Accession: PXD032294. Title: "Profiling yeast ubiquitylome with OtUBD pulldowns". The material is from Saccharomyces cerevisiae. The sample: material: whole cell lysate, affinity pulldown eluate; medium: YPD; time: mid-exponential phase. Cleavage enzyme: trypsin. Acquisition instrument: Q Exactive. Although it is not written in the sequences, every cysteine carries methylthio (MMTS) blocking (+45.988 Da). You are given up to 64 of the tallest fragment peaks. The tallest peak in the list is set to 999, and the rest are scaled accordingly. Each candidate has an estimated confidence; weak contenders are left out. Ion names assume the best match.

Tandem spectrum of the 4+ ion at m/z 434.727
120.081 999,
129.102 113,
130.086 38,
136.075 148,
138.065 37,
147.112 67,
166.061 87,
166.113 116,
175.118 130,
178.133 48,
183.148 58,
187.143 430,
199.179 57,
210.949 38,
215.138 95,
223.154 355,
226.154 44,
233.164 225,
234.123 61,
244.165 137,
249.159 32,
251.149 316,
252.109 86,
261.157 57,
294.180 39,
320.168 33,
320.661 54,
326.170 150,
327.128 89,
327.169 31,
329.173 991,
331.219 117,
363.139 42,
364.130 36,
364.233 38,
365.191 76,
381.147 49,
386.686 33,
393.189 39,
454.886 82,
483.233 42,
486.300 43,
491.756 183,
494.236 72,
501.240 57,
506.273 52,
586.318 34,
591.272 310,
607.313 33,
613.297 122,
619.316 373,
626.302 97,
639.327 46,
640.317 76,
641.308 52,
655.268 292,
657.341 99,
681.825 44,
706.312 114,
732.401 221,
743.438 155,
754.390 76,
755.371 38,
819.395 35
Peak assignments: {"175.118": "y(1)", "331.219": "y(2)", "166.113": "y(2)^2", "657.341": "y(5)", "329.173": "y(5)^2", "386.686": "y(6)^2", "491.756": "y(8)^2", "613.297": "y(10)^2", "681.825": "y(11)^2", "454.886": "y(11)^3", "261.157": "b(2)", "754.390": "b(6)", "639.327": "y(5)-18", "640.317": "y(5)-17", "320.168": "y(5)-18^2", "320.661": "y(5)-17^2", "233.164": "a(2)", "223.154": "IH-28 internal", "251.149": "IH internal", "252.109": "HN internal", "326.170": "PID internal", "327.128": "DPN internal", "363.139": "HNE-18 internal", "364.233": "LIH internal", "365.191": "IHN internal", "381.147": "HNE internal", "483.233": "PNDR internal", "494.236": "IHNE internal", "120.081": "imm F"}
Sequence: FLIHNEPIDPNDRR (firm, 99%)
Chemical formula: C76H118N24O23 | Calculated mass: 1734.8802 Da | Bonds covered: 8 of 13 | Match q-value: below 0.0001 | Species: Saccharomyces cerevisiae | Residues the ladder does not order: F1-L2, N5-E6, P7-I8, P10-D12